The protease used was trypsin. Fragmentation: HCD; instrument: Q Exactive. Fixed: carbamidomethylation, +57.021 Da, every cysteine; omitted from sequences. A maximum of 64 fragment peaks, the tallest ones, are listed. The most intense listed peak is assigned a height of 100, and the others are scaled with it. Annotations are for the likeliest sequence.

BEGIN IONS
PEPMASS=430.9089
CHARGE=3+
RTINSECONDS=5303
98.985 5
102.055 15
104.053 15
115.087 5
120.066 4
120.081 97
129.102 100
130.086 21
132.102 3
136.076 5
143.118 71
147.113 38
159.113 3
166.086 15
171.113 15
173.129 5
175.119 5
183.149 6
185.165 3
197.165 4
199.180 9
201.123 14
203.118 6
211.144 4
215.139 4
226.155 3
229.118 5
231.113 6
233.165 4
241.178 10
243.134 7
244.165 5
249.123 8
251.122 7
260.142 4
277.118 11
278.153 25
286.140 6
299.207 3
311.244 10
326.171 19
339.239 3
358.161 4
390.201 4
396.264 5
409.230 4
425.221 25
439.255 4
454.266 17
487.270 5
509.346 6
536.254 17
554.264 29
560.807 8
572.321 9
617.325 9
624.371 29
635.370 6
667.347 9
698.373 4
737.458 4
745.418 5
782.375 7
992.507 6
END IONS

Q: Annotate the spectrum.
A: y1 175.119, y5 617.325, y6 745.418, y8²⁺ 487.270, y10²⁺ 572.321, imm. F 120.081

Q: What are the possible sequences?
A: {"FGIDLKDDVIR": 0.99}

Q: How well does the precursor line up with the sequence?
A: The calculated m/z is 430.9066, so the error is +5.4 ppm.

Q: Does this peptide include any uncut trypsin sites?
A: Yes, 1; the enzyme did not cut after K6.

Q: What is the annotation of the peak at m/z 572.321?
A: Ion: y10²⁺. m/z: 572.321. Corresponds to the last 10 residues (GIDLKDDVIR), charge 2+.